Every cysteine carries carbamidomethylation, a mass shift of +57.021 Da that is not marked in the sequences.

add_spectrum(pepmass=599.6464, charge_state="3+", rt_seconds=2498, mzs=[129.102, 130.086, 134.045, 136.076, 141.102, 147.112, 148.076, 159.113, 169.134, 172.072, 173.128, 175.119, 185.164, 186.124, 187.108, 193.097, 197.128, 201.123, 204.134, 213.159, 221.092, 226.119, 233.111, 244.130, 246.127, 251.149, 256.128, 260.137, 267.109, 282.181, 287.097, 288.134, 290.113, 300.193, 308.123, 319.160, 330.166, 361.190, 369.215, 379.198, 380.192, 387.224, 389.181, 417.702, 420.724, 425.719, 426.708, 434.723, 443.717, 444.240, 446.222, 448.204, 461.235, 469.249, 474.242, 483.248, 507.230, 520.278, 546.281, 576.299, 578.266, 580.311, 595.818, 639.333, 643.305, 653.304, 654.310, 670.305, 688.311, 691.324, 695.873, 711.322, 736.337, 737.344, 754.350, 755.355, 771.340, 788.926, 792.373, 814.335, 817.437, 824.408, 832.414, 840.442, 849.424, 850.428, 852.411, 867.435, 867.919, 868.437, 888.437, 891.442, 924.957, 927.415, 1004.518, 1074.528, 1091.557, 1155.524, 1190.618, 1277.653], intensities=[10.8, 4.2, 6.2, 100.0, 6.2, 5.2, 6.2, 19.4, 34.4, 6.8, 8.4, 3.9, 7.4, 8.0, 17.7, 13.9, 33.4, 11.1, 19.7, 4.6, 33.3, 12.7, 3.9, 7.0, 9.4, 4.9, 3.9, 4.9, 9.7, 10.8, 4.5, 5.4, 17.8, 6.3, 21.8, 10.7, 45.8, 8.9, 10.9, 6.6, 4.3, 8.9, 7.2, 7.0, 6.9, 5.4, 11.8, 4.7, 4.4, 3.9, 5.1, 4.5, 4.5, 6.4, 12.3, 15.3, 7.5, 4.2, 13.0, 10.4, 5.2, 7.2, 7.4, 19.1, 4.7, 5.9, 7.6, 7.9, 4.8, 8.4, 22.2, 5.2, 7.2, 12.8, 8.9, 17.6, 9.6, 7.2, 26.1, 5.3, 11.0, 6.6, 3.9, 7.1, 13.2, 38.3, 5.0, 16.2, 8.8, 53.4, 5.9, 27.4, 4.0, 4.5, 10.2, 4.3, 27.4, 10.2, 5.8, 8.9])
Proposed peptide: YGSVLSVSIVTDKEN(+0.98)GK
Probability correct: 99%
Other contenders: n/a
Calculated monoisotopic mass: 1795.9204 Da; Precursor error: -1.7 ppm; Explained intensity: 45%; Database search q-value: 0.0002; From protein: RRM domain-containing protein (PSYICH_LOCUS10035, A0A9P0D0J8); Precursor neutral mass: 1795.917 Da
Marked peaks:
mz,ion
129.102,y1-H2O
130.086,y1-NH3
136.076,Imm-Y
147.112,y1
186.124,y2-H2O
187.108,y2-NH3
193.097,a2
204.134,y2
221.092,b2
226.119,int. GSV-H2O
244.130,int. GSV
282.181,int. SVL-H2O
290.113,b3-H2O
300.193,int. SVL
308.123,b3
319.160,y3
387.224,int. SVLS
389.181,b4-H2O
446.222,y8^2
448.204,y4
520.278,b5
546.281,y10^2
576.299,y5
595.818,y11^2
639.333,y12^2
691.324,y6
695.873,y13^2
788.926,y15^2
792.373,y7
817.437,y16^2
891.442,y8
1004.518,y9
1074.528,y10-NH3
1091.557,y10
1190.618,y11
1277.653,y12

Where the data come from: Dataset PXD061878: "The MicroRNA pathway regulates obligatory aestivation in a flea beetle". This one is from Psylliodes chrysocephalus. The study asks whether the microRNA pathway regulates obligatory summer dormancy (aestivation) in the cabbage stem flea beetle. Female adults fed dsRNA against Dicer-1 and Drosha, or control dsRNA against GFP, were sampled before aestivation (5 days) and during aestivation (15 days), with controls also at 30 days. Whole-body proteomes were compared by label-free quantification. Sample conditions: material: whole body, adult females (pool of 4). The digesting enzyme was trypsin. Note that the data were acquired on Q Exactive with HCD fragmentation.